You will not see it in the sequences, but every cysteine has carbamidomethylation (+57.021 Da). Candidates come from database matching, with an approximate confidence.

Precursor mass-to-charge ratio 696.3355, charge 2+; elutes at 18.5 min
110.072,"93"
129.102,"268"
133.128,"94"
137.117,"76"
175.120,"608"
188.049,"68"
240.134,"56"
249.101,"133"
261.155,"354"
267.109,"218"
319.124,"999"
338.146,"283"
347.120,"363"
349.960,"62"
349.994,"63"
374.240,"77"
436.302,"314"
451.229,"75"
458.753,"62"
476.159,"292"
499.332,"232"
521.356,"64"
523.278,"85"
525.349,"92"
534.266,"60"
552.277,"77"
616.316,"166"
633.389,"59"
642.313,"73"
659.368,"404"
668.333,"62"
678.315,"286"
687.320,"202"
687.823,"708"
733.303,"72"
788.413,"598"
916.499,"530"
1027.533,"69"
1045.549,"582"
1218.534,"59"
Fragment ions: 175.120 -> y1+ +R | 499.332 -> y4+ +PVK | 659.368 -> y5+ +C | 788.413 -> y6+ +E | 916.499 -> y7+ +K | 458.753 -> y7++ | 1045.549 -> y8+ +E | 523.278 -> y8++ | 616.316 -> y9++ +W | 347.120 -> b2+ +CW | 476.159 -> b3+ +E | 733.303 -> b5+ +KE | 1027.533 -> y8-H2O+ | 319.124 -> a2+ | 687.320 -> p-H2O++ | 687.823 -> p-NH3++
Suggested sequence: CWEKECPVKR (very high, 99%)
Mods: only the fixed ones; Mass error: +5.7 ppm; Share of listed intensity explained: 66%; Source protein: tRNA (guanine(26)-N(2))-dimethyltransferase (TRMT1, Q9NXH9); Residues: 501-510; Taxon: Homo sapiens; Neutral mass: 1390.656 Da; Residues the ladder does not order: P7-K9

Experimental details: The analysed material came from Homo sapiens. Sample conditions: extract: whole proteome; method: triplex SILAC (light/medium/heavy), basic reversed-phase fractionation, Q Exactive; silac mix: light DMSO, medium lenalidomide 1 uM, heavy lenalidomide 10 uM; fraction: 14. The peptides result from digestion with trypsin. Spectra were acquired by HCD fragmentation.